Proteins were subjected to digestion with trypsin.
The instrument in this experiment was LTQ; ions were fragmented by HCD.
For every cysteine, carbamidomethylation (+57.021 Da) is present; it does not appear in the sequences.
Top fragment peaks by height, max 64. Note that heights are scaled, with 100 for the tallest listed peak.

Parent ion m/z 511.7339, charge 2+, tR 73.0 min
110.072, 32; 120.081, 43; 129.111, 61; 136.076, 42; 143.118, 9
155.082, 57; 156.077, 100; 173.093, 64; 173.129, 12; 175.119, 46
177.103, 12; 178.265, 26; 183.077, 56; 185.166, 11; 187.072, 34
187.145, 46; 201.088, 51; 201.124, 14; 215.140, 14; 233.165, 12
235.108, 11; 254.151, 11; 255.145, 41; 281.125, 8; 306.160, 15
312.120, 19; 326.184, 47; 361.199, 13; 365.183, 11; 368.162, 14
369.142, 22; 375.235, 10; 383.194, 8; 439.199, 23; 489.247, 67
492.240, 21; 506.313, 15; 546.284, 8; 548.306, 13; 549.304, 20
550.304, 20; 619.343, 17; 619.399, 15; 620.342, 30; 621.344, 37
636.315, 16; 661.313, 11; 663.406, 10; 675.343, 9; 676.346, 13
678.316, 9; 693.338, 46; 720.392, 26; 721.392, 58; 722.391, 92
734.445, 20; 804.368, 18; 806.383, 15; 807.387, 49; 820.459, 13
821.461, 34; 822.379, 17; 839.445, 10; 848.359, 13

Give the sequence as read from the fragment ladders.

The neutral mass of the precursor (m/z 511.7339, 2+) is 1021.453 Da.

Series: y; read from: C-terminus; start: water plus a proton (19.018):
y1 156.077: +137.059 = H
y2 255.145: +99.068 = V
y3 326.184: +71.039 = A
y4 489.247: +163.063 = Y
y5 636.315: +147.068 = F
y6 693.338: +57.023 = G
y7 822.379: +129.041 = E
Step from the last y ion to MH+: 200.08 = a gap (could be A + E, in either order)

Combined: <200.08>EGFYAVH. These steps give only the mass of each gap.

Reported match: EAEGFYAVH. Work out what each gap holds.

- EA: calculated 200.080, observed 200.08
Peptide mass: 1021.451 Da (calculated).

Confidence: very strong, 99%
Peaks accounted for: y1 = 156.077, y4 = 489.247, a2 = 173.093, b2-H2O = 183.077, b2 = 201.088, y3 = 326.184, y6 = 693.338, immonium F = 120.081, immonium Y = 136.076, y2 = 255.145, immonium H = 110.072, int. GFYA = 439.199, b4-H2O = 369.142, b3-H2O = 312.120, y7-H2O = 804.368, y7 = 822.379, y5 = 636.315, int. GFY = 368.162